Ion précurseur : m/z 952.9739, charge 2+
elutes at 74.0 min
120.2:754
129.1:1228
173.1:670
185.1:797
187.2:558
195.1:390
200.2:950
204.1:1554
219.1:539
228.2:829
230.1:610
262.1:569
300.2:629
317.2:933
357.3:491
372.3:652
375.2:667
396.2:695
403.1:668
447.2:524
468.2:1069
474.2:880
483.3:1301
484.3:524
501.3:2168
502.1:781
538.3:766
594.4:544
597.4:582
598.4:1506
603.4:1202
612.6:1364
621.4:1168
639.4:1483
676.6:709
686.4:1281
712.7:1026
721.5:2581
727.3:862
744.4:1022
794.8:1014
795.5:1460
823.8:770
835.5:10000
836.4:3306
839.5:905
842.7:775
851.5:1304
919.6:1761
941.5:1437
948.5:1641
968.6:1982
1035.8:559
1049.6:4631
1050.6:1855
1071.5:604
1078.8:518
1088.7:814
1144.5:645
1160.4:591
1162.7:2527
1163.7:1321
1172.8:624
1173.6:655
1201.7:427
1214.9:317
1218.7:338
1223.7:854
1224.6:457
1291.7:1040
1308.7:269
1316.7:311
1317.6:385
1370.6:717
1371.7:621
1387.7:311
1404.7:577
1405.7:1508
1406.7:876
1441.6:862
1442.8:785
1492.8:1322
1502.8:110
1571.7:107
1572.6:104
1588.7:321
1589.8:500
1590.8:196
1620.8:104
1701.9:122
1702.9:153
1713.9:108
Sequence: TAAKEPPGSEPSAFAFLNA, probability 99%
Intensity explained: 37%
Bond coverage: 11 of 18
Protein: AP-4 complex accessory subunit Tepsin (TEPSIN, Q96N21)
Position in protein: 507-525
Precursor neutral mass: 1903.933 Da
Matched peaks:
mz,ion
120.2,imm. F
173.1,b2
187.2,y2-NH3
204.1,y2
300.2,y3-NH3
317.2,y3
372.3,b4
447.2,y4-NH3
483.3,b5-H2O
501.3,b5
502.1,b5 isotope
598.4,b6
612.6,b13(2+)
721.5,b15(2+)
839.5,b9
851.5,b17(2+)
919.6,y9-H2O
968.6,b10
1049.6,y10-NH3
1050.6,y10-NH3 isotope
1223.7,b13
1224.6,b13 isotope
1370.6,b14
1371.7,b14 isotope
1387.7,y14-NH3
1404.7,y14
1441.6,b15
1442.8,b15 isotope
1571.7,b16-NH3
1572.6,b16-NH3 isotope
1588.7,b16
1701.9,b17
1702.9,b17 isotope

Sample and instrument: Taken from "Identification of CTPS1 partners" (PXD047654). The sample was prepared from Homo sapiens. Recorded for this sample: strain: HEK293T; material: cells; extract: GFP-Trap immunoprecipitate, on-bead tryptic digest. Cleavage enzyme: trypsin. Instrument used: Orbitrap Fusion. Fragmentation used: HCD. Low-resolution MS/MS; allow 0.5 m/z on fragment masses.